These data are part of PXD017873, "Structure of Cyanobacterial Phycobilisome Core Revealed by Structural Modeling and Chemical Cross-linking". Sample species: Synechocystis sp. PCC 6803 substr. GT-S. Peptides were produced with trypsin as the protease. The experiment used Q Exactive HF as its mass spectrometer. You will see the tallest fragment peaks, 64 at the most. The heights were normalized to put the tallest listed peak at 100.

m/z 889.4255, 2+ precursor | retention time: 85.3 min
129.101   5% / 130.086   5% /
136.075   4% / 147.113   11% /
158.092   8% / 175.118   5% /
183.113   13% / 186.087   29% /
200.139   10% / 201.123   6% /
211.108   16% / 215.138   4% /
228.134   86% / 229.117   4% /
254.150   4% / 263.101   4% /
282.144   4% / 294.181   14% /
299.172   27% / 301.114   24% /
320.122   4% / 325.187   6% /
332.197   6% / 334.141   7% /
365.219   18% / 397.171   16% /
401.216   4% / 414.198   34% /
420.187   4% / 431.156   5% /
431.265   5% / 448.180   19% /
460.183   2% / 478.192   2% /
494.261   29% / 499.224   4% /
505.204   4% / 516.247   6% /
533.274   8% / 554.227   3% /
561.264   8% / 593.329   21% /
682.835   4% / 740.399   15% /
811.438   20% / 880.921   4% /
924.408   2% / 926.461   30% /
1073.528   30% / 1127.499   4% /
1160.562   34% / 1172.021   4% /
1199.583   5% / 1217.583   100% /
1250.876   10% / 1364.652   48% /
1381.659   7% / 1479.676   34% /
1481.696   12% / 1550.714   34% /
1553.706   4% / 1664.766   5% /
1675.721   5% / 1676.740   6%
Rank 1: INADFGSFDAFVEAFK - 99%
Mods: none | Theoretical neutral mass: 1776.8359 Da | Error: +0.3 ppm | Cleavages seen: 15 of 15 | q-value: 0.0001 | Neutral mass: 1776.836 Da | Order taken from the database: none
Explained peaks:
ion	m/z
y1-H2O	129.101
y1-NH3	130.086
y1	147.113
NA-CO internal	158.092
NA internal	186.087
a2	200.139
VE-CO internal	201.123
b2-NH3	211.108
b2	228.134
VE internal	229.117
DF internal	263.101
b3-NH3	282.144
y2	294.181
b3	299.172
NAD internal	301.114
DFG internal	320.122
ADF internal	334.141
y3	365.219
b4-NH3	397.171
b4	414.198
NADF internal	448.180
y4	494.261
a5	533.274
b5	561.264
y5	593.329
y12++	682.835
y6	740.399
y7	811.438
y8	926.461
y9	1073.528
y10	1160.562
y11-H2O	1199.583
y11	1217.583
y12	1364.652
y13	1479.676
y14	1550.714
y15	1664.766